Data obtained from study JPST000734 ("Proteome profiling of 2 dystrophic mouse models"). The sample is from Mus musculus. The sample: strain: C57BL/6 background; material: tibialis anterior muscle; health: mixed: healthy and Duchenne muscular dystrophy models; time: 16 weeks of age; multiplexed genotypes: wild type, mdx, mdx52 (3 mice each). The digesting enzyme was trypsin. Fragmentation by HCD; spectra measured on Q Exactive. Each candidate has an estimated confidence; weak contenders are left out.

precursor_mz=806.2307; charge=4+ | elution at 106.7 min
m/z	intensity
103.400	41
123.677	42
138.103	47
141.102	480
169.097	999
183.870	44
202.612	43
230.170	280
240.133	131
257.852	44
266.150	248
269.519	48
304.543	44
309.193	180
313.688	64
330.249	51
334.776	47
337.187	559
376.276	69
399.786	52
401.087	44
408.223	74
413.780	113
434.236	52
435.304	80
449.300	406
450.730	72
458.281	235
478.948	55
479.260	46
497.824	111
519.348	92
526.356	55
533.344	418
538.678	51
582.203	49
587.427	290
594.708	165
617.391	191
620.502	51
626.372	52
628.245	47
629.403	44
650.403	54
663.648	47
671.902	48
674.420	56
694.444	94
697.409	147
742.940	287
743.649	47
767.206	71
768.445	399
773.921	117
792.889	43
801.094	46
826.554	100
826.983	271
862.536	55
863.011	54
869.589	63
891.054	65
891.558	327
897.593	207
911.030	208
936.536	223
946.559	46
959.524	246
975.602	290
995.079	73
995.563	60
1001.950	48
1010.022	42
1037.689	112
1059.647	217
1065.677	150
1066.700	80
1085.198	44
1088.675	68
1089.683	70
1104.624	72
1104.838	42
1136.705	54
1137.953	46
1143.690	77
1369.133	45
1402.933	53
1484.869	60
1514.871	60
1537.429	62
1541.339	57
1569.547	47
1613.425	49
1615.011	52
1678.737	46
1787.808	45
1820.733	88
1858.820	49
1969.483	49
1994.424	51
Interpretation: [+229.1629]-K[+229.1629]PAAAPAPAPAPAPAPAK[+229.1629]PK[+100.0160]EEK[+229.1629]
Posterior probability: 80%
Measured neutral mass: 3220.894 Da
What each peak is:
tag ion: 230.170
internal-PAA: 240.133
internal-PAP: 266.150
internal-APAP: 337.187
y1: 376.276
internal-PAAAP: 408.223
b4^2: 413.780
internal-PAPAP: 434.236
b5^2: 449.300
internal-PAAAPA: 479.260
b6^2: 497.824
internal-PAK[+229.1629]: 526.356
b7^2: 533.344
b1: 587.427
b9^2: 617.391
internal-PAPAK[+229.1629]: 694.444
y8^2: 742.940
b4: 826.554
y10^2: 826.983
a5: 869.589
b5: 897.593
y12^2: 911.030
y13^2: 946.559
y5: 959.524
y14^2: 995.079
a7: 1037.689
b7: 1065.677
y8: 1484.869